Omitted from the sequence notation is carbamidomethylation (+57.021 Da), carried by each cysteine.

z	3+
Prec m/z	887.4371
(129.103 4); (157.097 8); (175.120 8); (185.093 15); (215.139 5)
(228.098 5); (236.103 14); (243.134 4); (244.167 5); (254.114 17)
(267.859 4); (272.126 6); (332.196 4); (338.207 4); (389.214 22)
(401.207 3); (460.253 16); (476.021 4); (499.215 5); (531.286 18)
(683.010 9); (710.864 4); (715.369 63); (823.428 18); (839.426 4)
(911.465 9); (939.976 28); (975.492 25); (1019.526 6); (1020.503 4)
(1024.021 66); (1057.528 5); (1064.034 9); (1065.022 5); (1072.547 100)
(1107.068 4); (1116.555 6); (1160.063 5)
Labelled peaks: 175.120 y1, 1019.526 y11, 710.864 y15^2, 911.465 y20^2, 939.976 y21^2, 975.492 y22^2, 1024.021 y23^2, 1072.547 y24^2, 1064.034 y24-NH3^2, 1107.068 y25-H2O^2, 228.098 b3-H2O, 499.215 b6-H2O, 129.103 int. GV-CO, 157.097 int. GV, 185.093 int. SP, 254.114 int. SSP-H2O, 272.126 int. SSP
Assignment: ASSPSSPPAGGSTGVSSARPSSPPPPGGAR
Est. probability: 90%
Competing matches: none
Modified residues: none
Formula: C110H178N36O41
Precursor mass error: -2.1 ppm
Matched intensity: 59%
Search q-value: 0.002
Protein match: Uncharacterized protein (NCU08379, Q7SGN7)
Species: Neurospora crassa

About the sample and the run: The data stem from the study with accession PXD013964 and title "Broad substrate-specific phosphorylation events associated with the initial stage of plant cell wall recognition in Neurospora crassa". This sample is of Neurospora crassa origin. Recorded for this sample: strain: FGSC 2489; genotype: wild type; medium: Vogel's salts, pre-grown on 2% sucrose; treatment: cellobiose; dose: 0.5%; time: 2 minute. Peptides were generated by digestion with trypsin. Note that the instrument was Q Exactive.